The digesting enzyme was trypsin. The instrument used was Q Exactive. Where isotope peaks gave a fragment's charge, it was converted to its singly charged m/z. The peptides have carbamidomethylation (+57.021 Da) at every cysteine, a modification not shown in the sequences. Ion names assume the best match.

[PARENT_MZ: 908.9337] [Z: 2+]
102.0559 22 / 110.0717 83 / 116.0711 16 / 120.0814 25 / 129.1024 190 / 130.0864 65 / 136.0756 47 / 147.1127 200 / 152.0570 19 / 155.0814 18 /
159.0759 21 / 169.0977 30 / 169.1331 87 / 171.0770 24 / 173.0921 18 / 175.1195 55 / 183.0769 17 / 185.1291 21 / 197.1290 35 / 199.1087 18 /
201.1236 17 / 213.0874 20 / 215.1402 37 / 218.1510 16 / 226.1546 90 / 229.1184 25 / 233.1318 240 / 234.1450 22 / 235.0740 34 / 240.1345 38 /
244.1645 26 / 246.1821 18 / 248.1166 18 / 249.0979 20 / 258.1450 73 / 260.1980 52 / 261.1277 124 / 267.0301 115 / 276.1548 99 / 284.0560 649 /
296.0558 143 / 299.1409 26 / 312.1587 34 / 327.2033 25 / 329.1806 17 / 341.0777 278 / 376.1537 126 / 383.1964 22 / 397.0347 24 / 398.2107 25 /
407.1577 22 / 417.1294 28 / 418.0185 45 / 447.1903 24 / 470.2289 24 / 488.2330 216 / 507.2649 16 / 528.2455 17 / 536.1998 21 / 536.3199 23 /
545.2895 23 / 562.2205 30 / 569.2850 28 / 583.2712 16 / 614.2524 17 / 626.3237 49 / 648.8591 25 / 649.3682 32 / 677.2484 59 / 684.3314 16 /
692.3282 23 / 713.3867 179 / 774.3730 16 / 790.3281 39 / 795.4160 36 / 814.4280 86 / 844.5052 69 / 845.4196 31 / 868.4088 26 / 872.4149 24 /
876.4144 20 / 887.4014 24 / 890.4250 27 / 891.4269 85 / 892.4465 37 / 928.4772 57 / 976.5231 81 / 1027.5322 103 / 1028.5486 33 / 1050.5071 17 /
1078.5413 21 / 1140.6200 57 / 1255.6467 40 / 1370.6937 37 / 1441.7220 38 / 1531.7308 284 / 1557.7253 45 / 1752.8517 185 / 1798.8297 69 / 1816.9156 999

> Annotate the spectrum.
102.0559	immonium E
129.1024	y1-H2O
130.0864	y1-NH3
147.1127	y1
197.1290	b2-CH4SO
233.1318	a2
258.1450	y2-H2O
261.1277	b2
276.1548	y2
327.2033	int. IVN
376.1537	b3
447.1903	b4
470.2289	y4-H2O
488.2330	y4
562.2205	b5
677.2484	b6
713.3867	y6
790.3281	b7
814.4280	y7
928.4772	y8
1027.5322	y9
1140.6200	y10
1255.6467	y11
1370.6937	y12
1441.7220	y13

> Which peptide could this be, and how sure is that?
M[Oxidation]LDADDIVNTPKPDEK
Confidence in the match: very high, 99%

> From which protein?
Actinin alpha 3a (actn3a, Q7SYD3), residues 230 to 245.

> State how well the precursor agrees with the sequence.
That is an error of -1.8 ppm, since the calculated m/z is 908.9353.